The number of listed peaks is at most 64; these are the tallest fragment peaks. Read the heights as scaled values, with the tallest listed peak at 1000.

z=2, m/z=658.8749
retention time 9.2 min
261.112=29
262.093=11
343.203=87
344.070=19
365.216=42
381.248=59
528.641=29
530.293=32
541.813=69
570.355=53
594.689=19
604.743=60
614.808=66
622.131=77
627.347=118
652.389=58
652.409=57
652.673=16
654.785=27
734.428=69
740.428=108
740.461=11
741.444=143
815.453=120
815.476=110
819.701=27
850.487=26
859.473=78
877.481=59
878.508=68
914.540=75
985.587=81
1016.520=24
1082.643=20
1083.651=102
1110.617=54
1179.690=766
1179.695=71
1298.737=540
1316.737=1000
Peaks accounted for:
* 343.203 = y3
* 652.409 = y6
* 815.476 = y7
* 914.540 = y8
* 985.587 = y9
* 1082.643 = y10
* 541.813 = y10²⁺
* 1179.690 = y11
* 877.481 = b8
* 859.473 = b8-H2O
* 1316.737 = p
* 365.216 = PPAV internal
* 530.293 = PAVYV internal
* 627.347 = PPAVYV internal
Proposed peptide: HPPAVYVLPPAR (almost certain, 99%)
Modifications: none
Formula: C63H97N17O14
Calculated mass: 1315.7401 Da
Matched intensity: 58%
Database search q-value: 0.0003
Observed mass: 1315.735 Da
Stretches of unproven order: V7-L8, P10-R12

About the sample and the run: Digestion enzyme: trypsin.